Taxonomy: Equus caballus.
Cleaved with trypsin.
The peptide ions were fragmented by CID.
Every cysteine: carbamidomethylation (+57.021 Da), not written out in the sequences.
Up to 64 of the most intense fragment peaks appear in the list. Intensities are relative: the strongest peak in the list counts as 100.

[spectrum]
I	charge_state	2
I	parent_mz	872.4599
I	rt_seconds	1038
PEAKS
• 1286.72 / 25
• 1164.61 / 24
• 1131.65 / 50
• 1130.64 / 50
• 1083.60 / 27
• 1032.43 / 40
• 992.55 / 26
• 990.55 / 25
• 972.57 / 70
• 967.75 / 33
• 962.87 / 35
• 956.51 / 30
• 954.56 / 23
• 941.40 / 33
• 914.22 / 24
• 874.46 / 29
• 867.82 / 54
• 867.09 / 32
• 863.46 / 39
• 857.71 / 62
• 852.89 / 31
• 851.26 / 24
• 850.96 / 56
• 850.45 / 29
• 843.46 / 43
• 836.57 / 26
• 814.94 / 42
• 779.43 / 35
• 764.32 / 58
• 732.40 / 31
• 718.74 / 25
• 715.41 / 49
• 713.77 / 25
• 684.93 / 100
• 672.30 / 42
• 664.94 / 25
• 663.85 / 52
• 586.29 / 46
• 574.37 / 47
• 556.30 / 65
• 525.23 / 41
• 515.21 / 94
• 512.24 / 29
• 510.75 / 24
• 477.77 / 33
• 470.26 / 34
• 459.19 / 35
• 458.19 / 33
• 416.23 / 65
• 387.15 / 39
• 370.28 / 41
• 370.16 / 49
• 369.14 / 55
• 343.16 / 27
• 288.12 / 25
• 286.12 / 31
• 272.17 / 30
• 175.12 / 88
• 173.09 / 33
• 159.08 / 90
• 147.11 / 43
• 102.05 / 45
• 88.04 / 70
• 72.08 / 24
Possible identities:
* DAEAAGVGTPLSTAIDKK [highly likely, 90%]
PTMs: none
Formula: C74H126N20O28
Monoisotopic mass: 1742.9050 Da
Intensity explained: 33%
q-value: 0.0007
Source protein: Cylicin N-terminal domain-containing protein (LOC100062681, A0A3Q2IFN4)
Protein's organism: Equus caballus
Neutral mass: 1742.905 Da
Order not fixed by the main ion series: E3-A4, G8-T9, P10-K17
Assignments: 72.08 is imm. V; 88.04 is a1; 147.11 is y1; 159.08 is a2; 288.12 is a3; 343.16 is int(AEAA); 369.14 is b4-H2O; 387.15 is b4; 458.19 is b5; 470.26 is int(PLSTA); 515.21 is b6; 779.43 is y16^2; 814.94 is y17^2; 863.46 is prec-H2O^2; 954.56 is y9-H2O; 972.57 is y9; 1130.64 is y11; 1131.65 is y11 isotope; 1286.72 is y13